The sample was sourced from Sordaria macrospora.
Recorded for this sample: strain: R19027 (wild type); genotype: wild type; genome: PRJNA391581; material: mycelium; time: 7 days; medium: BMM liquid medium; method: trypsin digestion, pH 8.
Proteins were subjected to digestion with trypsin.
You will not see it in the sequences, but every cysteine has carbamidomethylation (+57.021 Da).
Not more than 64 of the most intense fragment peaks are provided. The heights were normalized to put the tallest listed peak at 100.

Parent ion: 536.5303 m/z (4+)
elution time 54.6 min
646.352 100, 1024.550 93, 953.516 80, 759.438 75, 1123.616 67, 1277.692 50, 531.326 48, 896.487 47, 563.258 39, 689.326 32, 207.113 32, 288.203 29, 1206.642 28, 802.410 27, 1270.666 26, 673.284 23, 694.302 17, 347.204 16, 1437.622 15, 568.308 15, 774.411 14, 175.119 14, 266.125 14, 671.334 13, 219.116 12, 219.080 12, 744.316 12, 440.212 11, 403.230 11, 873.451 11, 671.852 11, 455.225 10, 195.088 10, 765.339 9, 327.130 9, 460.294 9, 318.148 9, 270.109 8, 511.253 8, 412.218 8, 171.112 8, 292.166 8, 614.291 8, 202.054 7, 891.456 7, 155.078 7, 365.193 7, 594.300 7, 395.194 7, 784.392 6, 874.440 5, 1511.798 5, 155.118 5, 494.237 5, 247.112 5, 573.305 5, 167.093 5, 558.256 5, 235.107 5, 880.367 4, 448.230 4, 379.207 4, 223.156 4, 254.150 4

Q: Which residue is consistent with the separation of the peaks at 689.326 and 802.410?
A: They sit 113.084 apart, and that matches leucine or isoleucine (L/I) (residue mass 113.084).

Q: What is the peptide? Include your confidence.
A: AYKPGN(+0.98)GLAM(+15.99)VAGHIDALTAR (90%)

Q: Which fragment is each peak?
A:
646.352	y6
1024.550	y10
953.516	y9
759.438	y7
1123.616	y11
1277.692	y13-CH4SO
531.326	y5
896.487	y8
689.326	b7
207.113	a2
802.410	b8
1270.666	y12
347.204	y3
774.411	a8
175.119	y1
266.125	internal AGH
219.116	internal M(+15.99)V-CO
219.080	internal AM(+15.99)
440.212	internal PGN(+0.98)GL
873.451	b9
195.088	internal GH
327.130	internal PGN(+0.98)G
460.294	y4
318.148	internal AM(+15.99)V
270.109	internal PGN(+0.98)
511.253	internal PGN(+0.98)GLA
171.112	internal GL
292.166	internal YK
614.291	b6-H2O
365.193	internal VAGH
594.300	y18³⁺
784.392	b8-H2O
1511.798	y15
247.112	internal M(+15.99)V
167.093	internal GH-CO
235.107	b2
379.207	internal AGHI

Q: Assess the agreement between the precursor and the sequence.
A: The m/z calculates to 536.5296, so the error is +1.4 ppm.

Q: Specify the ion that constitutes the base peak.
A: The peak at m/z 646.352 is the ion y6, which here means the last 6 residues (DALTAR), charge 1+.

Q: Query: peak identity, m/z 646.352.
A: The peak at m/z 646.352 is the ion y6, which here means the last 6 residues (DALTAR), charge 1+.

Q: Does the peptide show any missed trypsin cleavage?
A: None present.